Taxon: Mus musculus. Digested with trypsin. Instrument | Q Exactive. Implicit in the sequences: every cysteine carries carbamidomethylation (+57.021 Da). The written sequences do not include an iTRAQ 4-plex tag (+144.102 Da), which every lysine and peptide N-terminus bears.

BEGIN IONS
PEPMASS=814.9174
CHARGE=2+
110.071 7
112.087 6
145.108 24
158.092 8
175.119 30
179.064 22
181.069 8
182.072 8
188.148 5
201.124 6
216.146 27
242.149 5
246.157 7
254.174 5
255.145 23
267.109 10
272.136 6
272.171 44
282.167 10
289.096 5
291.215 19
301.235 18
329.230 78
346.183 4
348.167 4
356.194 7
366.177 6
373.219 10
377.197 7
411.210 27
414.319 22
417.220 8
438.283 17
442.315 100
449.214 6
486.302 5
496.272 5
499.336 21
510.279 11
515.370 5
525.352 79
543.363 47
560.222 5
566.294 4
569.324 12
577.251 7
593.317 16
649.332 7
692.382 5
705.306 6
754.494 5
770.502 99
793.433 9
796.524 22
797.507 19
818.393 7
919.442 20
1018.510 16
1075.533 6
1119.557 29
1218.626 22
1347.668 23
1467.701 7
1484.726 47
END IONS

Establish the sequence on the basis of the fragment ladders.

Neutral mass 1627.820 Da (precursor m/z 814.9174, 2+).

Reading from the C-terminal end, the y series starts at water plus a proton (19.018):
y1 175.119: +156.101 = R
y3 346.183: +171.064 = a gap, perhaps G + N
y4 417.220: +71.037 = A
y5 577.251: +160.031 = C(+57.02)
y6 705.306: +128.055 = Q
y7 818.393: +113.087 = L/I
y8 919.442: +101.049 = T
y9 1018.510: +99.068 = V
y10 1119.557: +101.047 = T
y11 1218.626: +99.069 = V
y12 1347.668: +129.042 = E
From the last y ion up to MH+: 281.16 = H with the terminal +144.10

Here is the b series, read from the N-terminus and starting from a proton (1.007):
b1 282.167: +281.160 = H with the terminal +144.10
b2 411.210: +129.043 = E
b3 510.279: +99.069 = V

Reading, N- to C-terminus: HEVTVTLQCA<gap 171.064>R (unresolved stretches are given as masses). L stands for leucine or isoleucine, which have the same mass.

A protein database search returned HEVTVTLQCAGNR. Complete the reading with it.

Gap 171.064 -> GN (171.064)
Total: 1627.822 Da calculated, 1627.820 Da from the precursor.

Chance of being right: 99%
Annotated peaks: y1 (175.119), y3 (346.183), y4 (417.220), y5 (577.251), y6 (705.306), y7 (818.393), y8 (919.442), y9 (1018.510), y10 (1119.557), y11 (1218.626), y12 (1347.668), b1 (282.167), b2 (411.210), b3 (510.279), y1-17 (158.092), y2-17 (272.136), y5-17 (560.222), b4-18 (593.317), b5-18 (692.382), b6-18 (793.433), a1 (254.174), int CAG (289.096), Imm-H (110.071), Imm-R-17 (112.087), whole tag (145.108)